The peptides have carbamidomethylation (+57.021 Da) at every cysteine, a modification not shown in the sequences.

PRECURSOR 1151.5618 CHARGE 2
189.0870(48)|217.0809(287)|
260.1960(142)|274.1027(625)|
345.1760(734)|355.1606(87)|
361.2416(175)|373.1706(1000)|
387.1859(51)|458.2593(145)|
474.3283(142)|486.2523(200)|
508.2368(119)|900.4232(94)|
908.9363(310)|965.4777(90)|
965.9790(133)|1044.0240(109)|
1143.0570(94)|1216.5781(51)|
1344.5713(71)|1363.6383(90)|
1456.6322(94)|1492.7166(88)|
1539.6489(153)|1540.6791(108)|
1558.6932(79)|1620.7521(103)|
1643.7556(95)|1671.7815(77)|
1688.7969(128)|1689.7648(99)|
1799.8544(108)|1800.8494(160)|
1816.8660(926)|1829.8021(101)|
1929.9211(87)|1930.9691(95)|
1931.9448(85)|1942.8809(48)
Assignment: SEGVIPVEQFYNEQGELTIK with a sodium ion in place of a proton (+21.982 Da) (unlocalised)
Confidence: 90%
Protein: Small ribosomal subunit protein bS1 (rpsA, Q9HZ71); Position in protein: 44-63
Labelled peaks:
y2	260.1960
y3	361.2416
y4	474.3283
y10	1216.5781
y15	1816.8660
y15(2+)	908.9363
y16(2+)	965.4777
b2	217.0809
b3	274.1027
b4	373.1706
b5	486.2523
b12	1363.6383
b14	1620.7521
y15-NH3	1799.8544
y15-NH3(2+)	900.4232
b4-H2O	355.1606
a2	189.0870
a4	345.1760
a5	458.2593
precursor-NH3(2+)	1143.0570
y16(2+) M+1	965.9790
y15-NH3 M+1	1800.8494

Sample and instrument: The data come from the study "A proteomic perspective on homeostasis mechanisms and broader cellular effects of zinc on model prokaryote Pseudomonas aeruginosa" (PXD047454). Sample organism: Pseudomonas aeruginosa PAO1. Proteomic study of how zinc availability affects Pseudomonas aeruginosa, comparing cultures grown in M9 minimal medium with or without 14.2 µM added Zn2+. Strain MPAO1 and a cntM knockout unable to make the zinc-complexing metabolite pseudopaline were used, with biological triplicates analysed by both DDA and DIA. The protease used was trypsin. Recorded on Q Exactive.